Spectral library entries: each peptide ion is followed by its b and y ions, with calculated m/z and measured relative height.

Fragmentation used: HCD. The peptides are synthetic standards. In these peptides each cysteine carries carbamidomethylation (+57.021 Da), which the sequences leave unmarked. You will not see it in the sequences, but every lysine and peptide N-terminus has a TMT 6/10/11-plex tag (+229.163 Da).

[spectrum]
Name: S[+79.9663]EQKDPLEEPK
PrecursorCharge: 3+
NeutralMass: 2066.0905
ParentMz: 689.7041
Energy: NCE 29
mz;abundance;assignment
376.276;4;y1
397.169;4;b1
471.279;2;y6²⁺
473.328;24;y2
506.267;6;b4²⁺
526.211;1;b2
563.781;100;b5²⁺
602.371;7;y3
612.307;1;b6²⁺
654.270;1;b3
668.849;6;b7²⁺
707.421;3;y8²⁺
731.414;7;y4
733.371;5;b8²⁺
771.451;4;y9²⁺
797.892;7;b9²⁺
835.972;4;y10²⁺
844.498;1;y5
941.551;38;y6
1056.578;1;y7

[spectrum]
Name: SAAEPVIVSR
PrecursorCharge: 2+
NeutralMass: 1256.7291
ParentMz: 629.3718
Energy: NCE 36
mz;abundance;assignment
175.119;35;y1
262.151;7;y2
287.190;1;y5²⁺
317.202;24;b1
361.219;6;y3
388.239;20;b2
459.276;24;b3
474.303;4;y4
573.372;2;y5
588.319;100;b4
670.425;82;y6
685.372;15;b5
784.440;90;b6
799.467;11;y7
870.504;21;y8
897.524;34;b7
941.541;22;y9
996.593;9;b8
1083.625;14;b9

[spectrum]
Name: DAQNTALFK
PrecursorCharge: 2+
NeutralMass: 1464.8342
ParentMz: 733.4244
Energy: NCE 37
mz;abundance;assignment
345.197;81;b1
376.276;68;y1
416.234;40;b2
523.344;79;y2
544.293;45;b3
561.329;7;y8²⁺
636.428;52;y3
658.336;51;b4
707.465;48;y4
759.383;62;b5
808.513;33;y5
830.421;100;b6
922.556;38;y6
943.505;79;b7
1050.615;18;y7
1090.573;31;b8
1121.652;33;y8

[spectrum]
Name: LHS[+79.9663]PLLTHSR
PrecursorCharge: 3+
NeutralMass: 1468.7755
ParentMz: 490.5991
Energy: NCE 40
mz;abundance;assignment
175.119;36;y1
200.109;13;y3²⁺
240.660;18;b2²⁺
250.632;9;y4²⁺
262.151;22;y2
307.174;3;y5²⁺
324.159;16;b3²⁺
343.254;43;b1
363.716;2;y6²⁺
372.686;2;b4²⁺
399.210;33;y3
412.243;4;y7²⁺
480.313;21;b2
500.258;100;y4
613.342;93;y5
726.426;25;y6
823.478;10;y7

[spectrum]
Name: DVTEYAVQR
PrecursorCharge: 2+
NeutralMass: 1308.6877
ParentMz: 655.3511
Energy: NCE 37
mz;abundance;assignment
175.119;63;y1
303.178;11;y2
345.197;61;b1
402.246;7;y3
444.266;23;b2
473.283;10;y4
545.313;21;b3
636.346;40;y5
674.356;100;b4
765.389;11;y6
837.419;70;b5
866.437;24;y7
908.456;82;b6
965.505;53;y8
1007.525;21;b7
1135.583;10;b8

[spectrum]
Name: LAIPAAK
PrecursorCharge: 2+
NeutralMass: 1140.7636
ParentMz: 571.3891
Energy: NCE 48
mz;abundance;assignment
343.254;75;b1
376.276;21;y1
414.291;100;b2
447.313;18;y2
518.350;9;y3
527.375;18;b3
615.403;47;y4
695.465;1;b5
728.487;3;y5
799.524;1;y6

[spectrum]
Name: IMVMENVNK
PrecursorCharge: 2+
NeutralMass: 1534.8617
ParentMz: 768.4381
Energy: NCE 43
mz;abundance;assignment
343.254;99;b1
376.276;31;y1
474.295;100;b2
490.319;29;y2
573.363;47;b3
589.387;12;y3
703.430;11;y4
704.404;22;b4
832.473;7;y5
833.446;21;b5
947.489;15;b6
963.513;7;y6
1046.558;2;b7
1062.582;3;y7
1193.622;3;y8

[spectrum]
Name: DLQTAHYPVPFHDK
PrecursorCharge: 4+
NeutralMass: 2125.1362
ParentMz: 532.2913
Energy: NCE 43
mz;abundance;assignment
314.684;81;y3²⁺
345.197;26;b1
376.276;100;y1
388.219;15;y4²⁺
436.745;34;y5²⁺
448.245;57;b6²⁺
458.281;29;b2
486.279;4;y6²⁺
491.303;75;y2
529.777;25;b7²⁺
534.806;2;y7²⁺
578.303;8;b8²⁺
586.340;41;b3
627.838;5;b9²⁺
628.362;35;y3
687.387;35;b4
758.425;52;b5
775.430;8;y4
818.428;3;b12²⁺
872.483;15;y5
895.484;7;b6

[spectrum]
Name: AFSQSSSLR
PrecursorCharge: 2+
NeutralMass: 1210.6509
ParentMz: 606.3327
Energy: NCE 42
mz;abundance;assignment
175.119;100;y1
288.203;11;y2
301.207;51;b1
375.235;8;y3
448.276;33;b2
462.267;8;y4
535.308;30;b3
549.299;10;y5
663.366;32;b4
677.358;7;y6
750.398;19;b5
764.390;18;y7
837.430;16;b6
911.458;24;y8
924.462;17;b7

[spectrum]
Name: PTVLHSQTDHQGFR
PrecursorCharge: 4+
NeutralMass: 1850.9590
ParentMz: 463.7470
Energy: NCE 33
mz;abundance;assignment
175.119;27;y1
254.137;2;y4²⁺
322.187;7;y2
322.667;26;y5²⁺
379.209;76;y3
389.245;17;b5²⁺
404.855;29;y10³⁺
428.271;52;b2
430.704;8;y7²⁺
432.761;12;b6²⁺
442.550;5;y11³⁺
449.240;9;b10³⁺
491.926;6;b11³⁺
494.733;3;y8²⁺
496.790;10;b7²⁺
507.267;71;y4
510.934;2;b12³⁺
527.339;100;b3
538.249;48;y9²⁺
547.314;4;b8²⁺
559.956;2;b13³⁺
604.827;58;b9²⁺
606.779;36;y10²⁺
640.423;80;b4
644.326;23;y5
663.321;5;y11²⁺
673.357;10;b10²⁺
759.353;6;y6
763.379;4;y13²⁺
777.482;6;b5
860.401;13;y7
988.460;5;y8
1075.492;7;y9
1208.647;2;b9

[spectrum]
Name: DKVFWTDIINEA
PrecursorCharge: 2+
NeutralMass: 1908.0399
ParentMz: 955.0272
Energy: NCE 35
mz;abundance;assignment
333.140;1;y3
345.197;3;b1
618.363;3;b6²⁺
675.877;100;b7²⁺
702.455;2;b2
732.419;18;b8²⁺
788.961;5;b9²⁺
801.523;2;b3
845.982;3;b10²⁺
948.592;2;b4
1134.671;1;b5
1350.746;6;b7
1463.830;1;b8